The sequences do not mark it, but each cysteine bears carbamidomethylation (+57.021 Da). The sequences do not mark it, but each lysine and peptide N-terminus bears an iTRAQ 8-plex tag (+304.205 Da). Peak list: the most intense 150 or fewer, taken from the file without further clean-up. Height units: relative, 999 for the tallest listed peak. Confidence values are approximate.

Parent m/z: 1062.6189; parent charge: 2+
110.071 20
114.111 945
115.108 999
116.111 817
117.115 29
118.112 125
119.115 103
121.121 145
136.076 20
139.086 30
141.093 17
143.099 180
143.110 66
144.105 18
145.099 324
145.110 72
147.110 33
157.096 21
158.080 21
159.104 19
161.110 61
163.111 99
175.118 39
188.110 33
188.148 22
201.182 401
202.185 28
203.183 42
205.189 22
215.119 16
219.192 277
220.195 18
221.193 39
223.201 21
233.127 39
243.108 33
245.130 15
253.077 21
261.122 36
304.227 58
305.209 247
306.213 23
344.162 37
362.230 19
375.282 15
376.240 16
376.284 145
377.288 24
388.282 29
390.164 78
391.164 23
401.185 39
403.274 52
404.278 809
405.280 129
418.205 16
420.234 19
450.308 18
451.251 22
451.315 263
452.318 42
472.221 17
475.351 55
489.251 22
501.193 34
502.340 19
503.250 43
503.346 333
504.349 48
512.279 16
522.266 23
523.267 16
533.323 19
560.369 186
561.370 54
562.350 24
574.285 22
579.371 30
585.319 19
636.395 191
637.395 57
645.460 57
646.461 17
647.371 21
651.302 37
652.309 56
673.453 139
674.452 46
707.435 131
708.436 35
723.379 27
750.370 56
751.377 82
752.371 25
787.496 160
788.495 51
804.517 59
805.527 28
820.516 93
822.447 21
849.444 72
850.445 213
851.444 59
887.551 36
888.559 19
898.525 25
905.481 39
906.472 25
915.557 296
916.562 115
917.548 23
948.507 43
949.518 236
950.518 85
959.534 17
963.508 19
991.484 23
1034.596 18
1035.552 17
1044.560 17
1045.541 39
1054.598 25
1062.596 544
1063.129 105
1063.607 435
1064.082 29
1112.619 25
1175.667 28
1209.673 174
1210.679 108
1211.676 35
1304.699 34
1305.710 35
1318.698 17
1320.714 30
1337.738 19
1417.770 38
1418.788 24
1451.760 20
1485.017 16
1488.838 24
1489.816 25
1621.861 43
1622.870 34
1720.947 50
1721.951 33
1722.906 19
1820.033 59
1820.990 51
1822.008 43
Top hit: VVGLNQPYELAGQK - confident, 99%
Formula: C82[13C]14H158N24[15N]2O27; Intensity explained: 60%; Bonds covered: 13 of 13; Source protein: Putative hemocytin (C7M84_019118, A0A3R7P7D5); Protein's organism: Penaeus vannamei; Neutral mass: 2123.223 Da; Order not fixed by the main ion series: none
Peak assignments:
114.111,reporter ion
115.108,reporter ion
116.111,reporter ion
117.115,reporter ion
118.112,reporter ion
119.115,reporter ion
121.121,reporter ion
136.076,imm Y
157.096,int VG
233.127,int PY-CO
243.108,int NQ
261.122,int PY
305.209,whole tag
306.213,whole tag 13C
376.284,a1
377.288,a1 13C
390.164,int PYE
391.164,int PYE 13C
404.278,b1
405.280,b1 13C
451.315,y1
452.318,y1 13C
475.351,a2
503.250,int PYEL
503.346,b2
504.349,b2 13C
560.369,b3
561.370,b3 13C
562.350,y2-NH3
574.285,int PYELA
579.371,y2
636.395,y3
637.395,y3 13C
645.460,a4
646.461,a4 13C
673.453,b4
674.452,b4 13C
707.435,y4
708.436,y4 13C
787.496,b5
788.495,b5 13C
820.516,y5
898.525,b6-NH3
915.557,b6
916.562,b6 13C
1112.619,y7
1175.667,b8
1209.673,y8
1210.679,y8 13C
1211.676,y8 13C2
1304.699,b9
1305.710,b9 13C
1320.714,y9-NH3
1337.738,y9
1451.760,y10
1488.838,b11
1621.861,y12
1622.870,y12 13C
1720.947,y13
1721.951,y13 13C

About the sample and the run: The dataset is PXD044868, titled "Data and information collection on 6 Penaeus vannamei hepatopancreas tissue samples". This one is from Penaeus vannamei. Recorded for this sample: material: hepatopancreas; treatment: white spot syndrome virus infection; time: 12 h post infection. Proteolytic enzyme: trypsin. Acquired on Q Exactive HF.